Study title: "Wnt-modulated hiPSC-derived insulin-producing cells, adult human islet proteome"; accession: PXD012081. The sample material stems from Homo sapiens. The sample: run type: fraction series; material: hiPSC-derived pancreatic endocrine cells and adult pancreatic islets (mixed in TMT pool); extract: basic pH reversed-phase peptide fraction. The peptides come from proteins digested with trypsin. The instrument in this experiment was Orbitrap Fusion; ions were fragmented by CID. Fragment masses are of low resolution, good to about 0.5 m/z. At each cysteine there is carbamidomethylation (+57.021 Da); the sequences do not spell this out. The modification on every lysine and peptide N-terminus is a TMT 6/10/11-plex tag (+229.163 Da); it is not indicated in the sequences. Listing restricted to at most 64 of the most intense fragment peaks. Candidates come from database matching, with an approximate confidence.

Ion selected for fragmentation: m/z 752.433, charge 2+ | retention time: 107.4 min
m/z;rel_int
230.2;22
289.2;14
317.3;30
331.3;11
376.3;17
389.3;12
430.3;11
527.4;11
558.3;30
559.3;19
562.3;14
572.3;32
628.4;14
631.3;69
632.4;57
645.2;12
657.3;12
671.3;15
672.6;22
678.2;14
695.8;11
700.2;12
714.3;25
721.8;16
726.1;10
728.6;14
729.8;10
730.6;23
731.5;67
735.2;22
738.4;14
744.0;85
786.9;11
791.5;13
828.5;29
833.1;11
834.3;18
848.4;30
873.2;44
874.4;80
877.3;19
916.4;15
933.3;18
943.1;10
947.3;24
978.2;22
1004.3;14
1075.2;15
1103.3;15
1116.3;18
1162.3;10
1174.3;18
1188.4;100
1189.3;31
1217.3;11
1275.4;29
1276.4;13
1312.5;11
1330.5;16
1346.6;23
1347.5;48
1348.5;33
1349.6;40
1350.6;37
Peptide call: TVQISDLETLR
Estimated confidence: high, 98%
Monoisotopic mass: 1502.8507 Da; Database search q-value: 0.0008; Protein's organism: Homo sapiens
Annotation: 331.3 b1+ | 389.3 y3+ | 430.3 b2+ | 558.3 b3+ | 631.3 y5+ | 671.3 b4+ | 873.2 b6+